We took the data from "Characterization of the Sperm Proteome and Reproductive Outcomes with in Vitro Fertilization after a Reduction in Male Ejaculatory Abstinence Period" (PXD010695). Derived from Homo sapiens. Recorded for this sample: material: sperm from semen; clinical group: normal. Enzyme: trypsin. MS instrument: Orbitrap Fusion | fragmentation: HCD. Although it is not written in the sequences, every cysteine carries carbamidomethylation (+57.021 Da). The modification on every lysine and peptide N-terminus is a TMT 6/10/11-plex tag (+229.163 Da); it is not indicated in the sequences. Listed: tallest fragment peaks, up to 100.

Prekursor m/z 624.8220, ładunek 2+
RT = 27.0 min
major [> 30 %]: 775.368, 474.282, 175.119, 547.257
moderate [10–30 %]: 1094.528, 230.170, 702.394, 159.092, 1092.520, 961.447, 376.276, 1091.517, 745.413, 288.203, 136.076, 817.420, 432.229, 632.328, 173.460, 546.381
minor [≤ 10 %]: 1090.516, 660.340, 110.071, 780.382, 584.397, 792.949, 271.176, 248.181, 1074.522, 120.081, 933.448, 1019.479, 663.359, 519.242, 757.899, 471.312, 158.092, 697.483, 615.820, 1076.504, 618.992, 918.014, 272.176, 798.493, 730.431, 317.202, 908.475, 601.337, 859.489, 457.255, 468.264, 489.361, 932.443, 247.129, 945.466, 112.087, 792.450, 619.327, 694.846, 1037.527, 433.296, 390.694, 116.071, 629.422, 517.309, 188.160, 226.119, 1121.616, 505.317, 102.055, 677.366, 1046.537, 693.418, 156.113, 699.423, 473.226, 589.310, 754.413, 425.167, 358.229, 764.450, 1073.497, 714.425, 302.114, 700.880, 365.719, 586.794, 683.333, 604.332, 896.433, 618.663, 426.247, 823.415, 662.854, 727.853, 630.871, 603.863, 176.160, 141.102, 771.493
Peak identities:
* 175.119 = y1+ +R
* 288.203 = y2+ +L
* 474.282 = y3+ +W
* 589.310 = y4+ +D
* 702.394 = y5+ +I
* 817.420 = y6+ +D
* 932.443 = y7+ +D
* 317.202 = b1+ +S
* 432.229 = b2+ +D
* 547.257 = b3+ +D
* 660.340 = b4+ +I
* 775.368 = b5+ +D
* 961.447 = b6+ +W
* 1074.522 = b7+ +L
* 158.092 = y1-NH3+
* 271.176 = y2-NH3+
* 457.255 = y3-NH3+
* 933.448 = a6+
* 1046.537 = a7+
* 615.820 = p-H2O++
* 302.114 = int DW
* 112.087 = R-NH3 immonium
* 159.092 = W immonium
* 230.170 = tag ion
Shortlist:
- SDDIDWLR (99%)
Modifications: only the fixed ones; Monoisotopic mass: 1247.6349 Da; Intensity explained: 54%; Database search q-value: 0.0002; Protein: A-kinase anchor protein 4 (AKAP4, Q5JQC9); Location: 11-18; Species: Homo sapiens; Neutral mass: 1247.629 Da
Likely also present: QILLPAGFTPDTPHPPCPPGR, charge 4, m/z 625.08; its peaks: y4+ 426.247, b2+ 471.312, b3+ 584.397, y6+ 683.333, b4+ 697.483, y7+ 780.382